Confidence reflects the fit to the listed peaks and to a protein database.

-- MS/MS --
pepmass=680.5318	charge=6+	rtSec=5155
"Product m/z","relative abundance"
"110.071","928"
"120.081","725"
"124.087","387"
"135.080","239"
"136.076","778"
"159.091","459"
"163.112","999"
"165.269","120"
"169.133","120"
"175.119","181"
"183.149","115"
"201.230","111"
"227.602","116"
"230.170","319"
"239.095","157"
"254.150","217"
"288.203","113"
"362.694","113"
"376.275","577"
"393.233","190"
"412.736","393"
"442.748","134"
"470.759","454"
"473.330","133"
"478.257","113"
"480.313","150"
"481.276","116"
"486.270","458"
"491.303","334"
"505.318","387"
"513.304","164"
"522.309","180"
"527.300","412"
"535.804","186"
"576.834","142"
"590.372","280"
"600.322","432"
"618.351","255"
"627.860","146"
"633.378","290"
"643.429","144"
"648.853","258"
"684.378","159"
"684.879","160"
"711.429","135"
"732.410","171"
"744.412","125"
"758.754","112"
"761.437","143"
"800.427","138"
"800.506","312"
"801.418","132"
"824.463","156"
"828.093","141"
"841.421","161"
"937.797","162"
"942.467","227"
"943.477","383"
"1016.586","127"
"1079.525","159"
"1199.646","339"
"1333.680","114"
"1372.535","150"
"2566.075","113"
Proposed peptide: [+229.1629]-LHMVNFVEPVGLNYSMFIPTLLNQGTTAQQEK[+229.1629]
Probability: 90%
Runners-up: none found
Modified residues: a TMT 6/10/11-plex tag on the N-terminus and a TMT 6/10/11-plex tag on K32; Molecular formula: C179[13C]8H295N43[15N]2O52S2; Monoisotopic mass: 4077.1473 Da; Precursor mass error: -0.0 ppm; Intensity explained: 43%; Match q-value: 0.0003; Taxon: Mus musculus; Observed mass: 4077.147 Da; Order taken from the database: L1-H2, M3-N5, V10-L22, N23-A28
Fragment matches: 110.071 [H immonium] | 120.081 [F immonium] | 136.076 [Y immonium] | 230.170 [cleaved tag] | 254.150 [internal PVG] | 376.275 [y1] | 412.736 [b5^2+] | 480.313 [b2] | 481.276 [internal PVGLN] | 486.270 [b6^2+] | 505.318 [y2] | 535.804 [b7^2+] | 600.322 [b8^2+] | 633.378 [y3] | 648.853 [b9^2+] | 744.412 [y4-NH3] | 761.437 [y4] | 824.463 [b5] | 1199.646 [b8] | 1333.680 [y10]

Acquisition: The sample originates from Mus musculus. Recorded for this sample: strain: C57BL/6N; sex: male and female mixed in TMT set. The protease used was trypsin. Fragment spectra were generated by HCD and measured on Orbitrap Exploris 240.